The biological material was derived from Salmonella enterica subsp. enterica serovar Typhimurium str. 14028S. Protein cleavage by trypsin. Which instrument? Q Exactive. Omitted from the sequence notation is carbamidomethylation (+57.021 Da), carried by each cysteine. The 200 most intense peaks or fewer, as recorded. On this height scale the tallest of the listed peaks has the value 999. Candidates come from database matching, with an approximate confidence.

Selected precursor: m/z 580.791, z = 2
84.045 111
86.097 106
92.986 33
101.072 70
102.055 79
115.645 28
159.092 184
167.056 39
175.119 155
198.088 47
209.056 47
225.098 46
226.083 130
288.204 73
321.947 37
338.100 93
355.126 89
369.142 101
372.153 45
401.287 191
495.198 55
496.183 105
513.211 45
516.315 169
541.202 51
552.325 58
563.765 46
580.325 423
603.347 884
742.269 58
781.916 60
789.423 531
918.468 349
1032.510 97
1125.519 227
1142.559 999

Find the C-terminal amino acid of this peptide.
The residue is arginine (R).

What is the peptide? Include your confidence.
QNEWSDLLR
Estimated probability: 99%
Lower-ranked matches: none

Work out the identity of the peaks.
ion	m/z
y1	175.119
y2	288.204
y3	401.287
y4	516.315
y5	603.347
y6	789.423
y7	918.468
y8	1032.510
b3	372.153
b2-H2O	225.098
b2-NH3	226.083
b3-NH3	355.126
b4-NH3	541.202
a1	101.072
imm E-H2O	84.045
imm L/I	86.097
imm E	102.055
imm W	159.092

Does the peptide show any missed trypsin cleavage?
No site was missed.

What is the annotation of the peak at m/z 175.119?
m/z 175.119 corresponds to y1, i.e. the last residue (R), charge 1+.

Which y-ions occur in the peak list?
y1, y2, y3, y4, y5, y6, y7 and y8.

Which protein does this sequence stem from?
Intermembrane phospholipid transport system binding protein MlaC (yrbC, A0A0F6B797, Salmonella typhimurium), residues 178 to 186 (shared; other genes: 4).